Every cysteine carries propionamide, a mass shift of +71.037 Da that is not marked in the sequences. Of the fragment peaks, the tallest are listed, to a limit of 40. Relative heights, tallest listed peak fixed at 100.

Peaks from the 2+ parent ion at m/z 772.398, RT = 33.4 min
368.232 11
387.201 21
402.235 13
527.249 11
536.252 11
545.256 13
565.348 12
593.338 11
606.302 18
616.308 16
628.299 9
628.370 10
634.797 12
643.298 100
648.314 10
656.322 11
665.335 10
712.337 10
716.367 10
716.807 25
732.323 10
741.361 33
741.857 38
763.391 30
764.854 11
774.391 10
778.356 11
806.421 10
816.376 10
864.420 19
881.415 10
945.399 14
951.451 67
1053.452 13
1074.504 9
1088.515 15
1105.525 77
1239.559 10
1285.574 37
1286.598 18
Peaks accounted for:
387.20	y3+ +PDR
616.31	y5+ +QT
864.42	y7+ +TF
951.45	y8+ +S
1088.52	y9+ +H
665.34	y11++ +QL
593.34	b5+
536.25	y9-NH3++
656.32	y11-H2O++
565.35	a5+
763.39	p-H2O++
Top candidate: LTQLHSTFQTPDR (prob. 99%)
PTMs: none; Elemental formula: C67H106N20O22; Matched intensity: 28%; Backbone bonds with an ion: 6 of 12; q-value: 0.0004; Taxon: Homo sapiens; Neutral mass: 1542.781 Da; Termini: one end was not made by the enzyme; Order not fixed by the main ion series: L1-T2, Q3-L4, T7-F8, Q9-T10, P11-R13

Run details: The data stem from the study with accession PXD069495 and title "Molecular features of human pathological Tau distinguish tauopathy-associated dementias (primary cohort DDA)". Organism: Homo sapiens. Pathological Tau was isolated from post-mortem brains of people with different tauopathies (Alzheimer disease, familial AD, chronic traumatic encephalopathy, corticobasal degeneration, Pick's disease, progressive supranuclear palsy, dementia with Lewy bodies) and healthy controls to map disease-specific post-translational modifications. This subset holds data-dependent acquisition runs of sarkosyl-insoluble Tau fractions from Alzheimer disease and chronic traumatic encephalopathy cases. Experimental condition: material: cerebral cortex; clinical group: chronic traumatic encephalopathy; extract: sarkosyl-insoluble fraction. The digesting enzyme was trypsin. MS/MS acquired on timsTOF Pro.